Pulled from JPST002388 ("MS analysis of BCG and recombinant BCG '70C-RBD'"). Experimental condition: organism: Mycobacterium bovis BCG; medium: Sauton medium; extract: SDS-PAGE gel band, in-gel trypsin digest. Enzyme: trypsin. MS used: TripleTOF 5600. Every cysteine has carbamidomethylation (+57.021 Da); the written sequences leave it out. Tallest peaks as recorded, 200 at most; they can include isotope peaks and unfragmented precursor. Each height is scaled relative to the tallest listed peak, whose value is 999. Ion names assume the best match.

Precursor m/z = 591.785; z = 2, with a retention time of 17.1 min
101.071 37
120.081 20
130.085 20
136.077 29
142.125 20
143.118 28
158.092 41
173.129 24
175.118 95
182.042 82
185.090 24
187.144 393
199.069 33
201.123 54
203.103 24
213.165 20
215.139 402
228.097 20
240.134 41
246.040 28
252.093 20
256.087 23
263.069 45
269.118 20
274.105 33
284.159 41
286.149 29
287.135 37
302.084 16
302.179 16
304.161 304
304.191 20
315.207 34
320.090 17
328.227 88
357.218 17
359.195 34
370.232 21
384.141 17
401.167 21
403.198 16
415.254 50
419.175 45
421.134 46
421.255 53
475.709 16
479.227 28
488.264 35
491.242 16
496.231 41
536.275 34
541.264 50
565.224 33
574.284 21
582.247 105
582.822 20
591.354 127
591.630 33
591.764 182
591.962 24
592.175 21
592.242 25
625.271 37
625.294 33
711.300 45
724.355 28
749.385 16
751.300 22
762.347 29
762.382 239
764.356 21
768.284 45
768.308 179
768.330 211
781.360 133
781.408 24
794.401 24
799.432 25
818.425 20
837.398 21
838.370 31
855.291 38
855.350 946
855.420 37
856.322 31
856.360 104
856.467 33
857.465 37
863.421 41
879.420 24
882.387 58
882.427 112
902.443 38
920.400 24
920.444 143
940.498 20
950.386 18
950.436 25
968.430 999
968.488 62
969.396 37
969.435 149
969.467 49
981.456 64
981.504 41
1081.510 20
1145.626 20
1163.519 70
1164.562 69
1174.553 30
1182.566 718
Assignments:
136.077 Y immonium
158.092 y1-NH3
173.129 LS-CO internal
175.118 y1
187.144 a2
201.123 LS internal
215.139 b2
274.105 SGE internal
286.149 y2-H2O
287.135 y2-NH3
304.161 y2
328.227 b3
415.254 b4
419.175 y7-H2O²⁺
475.709 y8-H2O²⁺
541.264 y9²⁺
565.224 y4-NH3
582.247 y4
711.300 y5
751.300 y6-NH3
768.308 y6
855.350 y7
856.360 y7+i
879.420 b8
950.436 y8-H2O
968.430 y8
969.435 y8+i
1081.510 y9
1182.566 precursor
Possible peptides:
  TLLSGEYDER (99%)
Modified residues: none | Molecular formula: C50H79N13O20 | Calculated mass: 1181.5564 Da | Matched intensity: 59% | Bonds covered: 8 of 9 | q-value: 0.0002 | Order taken from the database: Y7-D8